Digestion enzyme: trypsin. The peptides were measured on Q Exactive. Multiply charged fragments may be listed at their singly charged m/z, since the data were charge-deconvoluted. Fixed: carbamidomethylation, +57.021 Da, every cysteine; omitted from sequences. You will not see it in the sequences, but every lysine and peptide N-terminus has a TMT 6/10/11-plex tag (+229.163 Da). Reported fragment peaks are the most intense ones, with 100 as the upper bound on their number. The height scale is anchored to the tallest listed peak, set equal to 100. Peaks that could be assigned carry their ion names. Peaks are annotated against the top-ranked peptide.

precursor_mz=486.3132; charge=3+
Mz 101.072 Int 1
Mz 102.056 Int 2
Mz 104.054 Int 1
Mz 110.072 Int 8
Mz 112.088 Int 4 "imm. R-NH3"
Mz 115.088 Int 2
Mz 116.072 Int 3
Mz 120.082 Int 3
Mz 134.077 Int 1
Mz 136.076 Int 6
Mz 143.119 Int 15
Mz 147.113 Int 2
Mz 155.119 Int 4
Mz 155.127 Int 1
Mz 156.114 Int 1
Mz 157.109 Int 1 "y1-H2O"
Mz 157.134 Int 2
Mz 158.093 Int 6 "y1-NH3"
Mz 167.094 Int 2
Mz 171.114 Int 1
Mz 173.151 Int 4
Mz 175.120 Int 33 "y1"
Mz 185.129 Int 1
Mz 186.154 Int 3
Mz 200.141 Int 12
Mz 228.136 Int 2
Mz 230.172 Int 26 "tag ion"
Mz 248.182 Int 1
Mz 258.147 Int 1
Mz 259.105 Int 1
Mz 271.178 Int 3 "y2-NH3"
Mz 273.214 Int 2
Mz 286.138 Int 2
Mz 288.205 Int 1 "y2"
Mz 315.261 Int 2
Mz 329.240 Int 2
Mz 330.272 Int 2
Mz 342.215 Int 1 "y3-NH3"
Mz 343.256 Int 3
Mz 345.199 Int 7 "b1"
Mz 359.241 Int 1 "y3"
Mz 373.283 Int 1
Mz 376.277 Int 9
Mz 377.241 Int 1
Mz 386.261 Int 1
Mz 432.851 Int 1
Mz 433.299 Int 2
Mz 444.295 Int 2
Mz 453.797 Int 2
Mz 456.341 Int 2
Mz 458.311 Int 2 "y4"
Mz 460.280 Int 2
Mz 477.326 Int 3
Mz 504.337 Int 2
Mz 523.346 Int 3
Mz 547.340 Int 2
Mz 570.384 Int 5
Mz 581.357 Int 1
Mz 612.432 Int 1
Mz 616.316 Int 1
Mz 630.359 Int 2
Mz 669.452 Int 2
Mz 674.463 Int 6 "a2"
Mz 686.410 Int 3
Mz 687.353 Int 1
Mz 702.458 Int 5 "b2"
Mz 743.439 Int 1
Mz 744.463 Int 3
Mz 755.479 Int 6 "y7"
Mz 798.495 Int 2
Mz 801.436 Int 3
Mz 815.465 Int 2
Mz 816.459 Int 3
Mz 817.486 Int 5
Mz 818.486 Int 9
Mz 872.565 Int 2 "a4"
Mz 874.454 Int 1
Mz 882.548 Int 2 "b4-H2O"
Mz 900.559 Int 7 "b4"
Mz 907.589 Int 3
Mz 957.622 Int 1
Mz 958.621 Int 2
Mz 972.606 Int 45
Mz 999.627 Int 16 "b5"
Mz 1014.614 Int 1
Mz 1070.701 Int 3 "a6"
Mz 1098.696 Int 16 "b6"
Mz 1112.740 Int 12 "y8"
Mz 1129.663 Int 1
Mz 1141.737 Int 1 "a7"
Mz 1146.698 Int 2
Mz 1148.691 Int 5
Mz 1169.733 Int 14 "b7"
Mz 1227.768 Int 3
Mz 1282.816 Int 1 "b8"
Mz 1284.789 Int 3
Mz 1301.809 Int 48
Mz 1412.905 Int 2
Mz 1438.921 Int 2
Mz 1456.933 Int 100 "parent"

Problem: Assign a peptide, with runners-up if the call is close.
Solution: DKPTVVALR - 0.99

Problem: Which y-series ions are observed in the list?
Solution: y1, y2, y3, y4, y7 and y8.

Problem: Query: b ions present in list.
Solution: b1, b2, b4, b5, b6, b7 and b8.